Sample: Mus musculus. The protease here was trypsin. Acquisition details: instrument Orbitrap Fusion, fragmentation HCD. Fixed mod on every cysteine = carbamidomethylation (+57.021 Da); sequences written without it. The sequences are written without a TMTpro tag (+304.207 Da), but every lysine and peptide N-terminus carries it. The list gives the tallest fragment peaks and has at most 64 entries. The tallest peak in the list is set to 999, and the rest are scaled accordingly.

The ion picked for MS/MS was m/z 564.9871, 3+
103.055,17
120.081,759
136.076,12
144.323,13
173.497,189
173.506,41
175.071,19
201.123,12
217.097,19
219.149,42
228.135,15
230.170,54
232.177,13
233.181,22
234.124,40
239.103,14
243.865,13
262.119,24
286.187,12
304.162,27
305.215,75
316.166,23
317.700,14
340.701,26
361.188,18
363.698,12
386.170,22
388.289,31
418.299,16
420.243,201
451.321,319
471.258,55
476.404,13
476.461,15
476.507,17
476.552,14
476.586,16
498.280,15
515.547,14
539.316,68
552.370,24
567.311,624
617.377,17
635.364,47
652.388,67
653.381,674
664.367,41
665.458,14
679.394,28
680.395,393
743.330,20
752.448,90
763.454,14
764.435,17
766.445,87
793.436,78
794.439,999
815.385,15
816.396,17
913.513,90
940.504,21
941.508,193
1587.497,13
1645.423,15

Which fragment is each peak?
ion	m/z
b4+	794.439
imm. F	120.081
y3+	653.381
b2+	567.311
b3+	680.395
y1+	451.321
b1+	420.243
b5+	941.508
a5+	913.513
y4+	752.448
a4+	766.445
cleaved tag	305.215
a2+	539.316
y3-H2O+	635.364
internal NF-CO	234.124
internal NF	262.119
internal NFV	361.188
y6-H2O++	498.280
internal IN	228.135

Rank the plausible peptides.
1) DFINFVSDK, 0.99

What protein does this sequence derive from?
Thioredoxin-related transmembrane protein 1 (Tmx1, Q8VBT0), residues 122 to 130.

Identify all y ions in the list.
y1, y3 and y4.

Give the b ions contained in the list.
b1, b2, b3, b4 and b5.